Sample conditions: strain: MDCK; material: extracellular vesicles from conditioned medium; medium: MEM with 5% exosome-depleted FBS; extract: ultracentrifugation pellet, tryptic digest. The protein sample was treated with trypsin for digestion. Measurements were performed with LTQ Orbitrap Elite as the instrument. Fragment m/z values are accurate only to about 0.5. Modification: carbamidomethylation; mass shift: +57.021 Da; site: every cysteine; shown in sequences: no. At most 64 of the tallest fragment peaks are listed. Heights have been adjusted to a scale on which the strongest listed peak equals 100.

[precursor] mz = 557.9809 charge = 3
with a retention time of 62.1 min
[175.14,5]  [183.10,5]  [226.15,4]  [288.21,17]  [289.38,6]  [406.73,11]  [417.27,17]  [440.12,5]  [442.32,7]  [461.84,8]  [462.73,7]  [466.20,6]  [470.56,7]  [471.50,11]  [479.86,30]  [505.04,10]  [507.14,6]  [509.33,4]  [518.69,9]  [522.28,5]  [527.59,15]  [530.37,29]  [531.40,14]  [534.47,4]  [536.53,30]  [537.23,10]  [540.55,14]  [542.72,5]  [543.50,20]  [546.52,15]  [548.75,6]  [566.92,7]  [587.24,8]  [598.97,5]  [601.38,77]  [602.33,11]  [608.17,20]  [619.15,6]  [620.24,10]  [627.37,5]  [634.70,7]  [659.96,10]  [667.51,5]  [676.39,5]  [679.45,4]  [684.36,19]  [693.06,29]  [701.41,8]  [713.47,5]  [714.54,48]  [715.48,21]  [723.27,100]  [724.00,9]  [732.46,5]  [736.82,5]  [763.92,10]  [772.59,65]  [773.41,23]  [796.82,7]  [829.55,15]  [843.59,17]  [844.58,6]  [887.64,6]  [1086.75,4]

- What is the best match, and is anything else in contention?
  1. KVTEENKELAIELR: near certain

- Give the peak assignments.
  y(1) = 175.14, y(2) = 288.21, y(3) = 417.27, b(8)++ = 479.86, y(4) = 530.37, y(4) 13C = 531.40, y(9)-H2O++ = 534.47, b(9)++ = 536.53, y(9)++ = 543.50, b(5) = 587.24, y(10)-H2O++ = 598.97, y(5) = 601.38, y(5) 13C = 602.33, y(10)++ = 608.17, b(12)++ = 693.06, b(6) = 701.41, y(6) = 714.54, y(6) 13C = 715.48, y(12)++ = 723.27, y(13)++ = 772.59, b(7) = 829.55, y(7) = 843.59, y(7) 13C = 844.58

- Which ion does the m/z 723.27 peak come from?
  At m/z 723.27 the ion is y(12)++, which denotes the last 12 residues (TEENKELAIELR), charge 2+.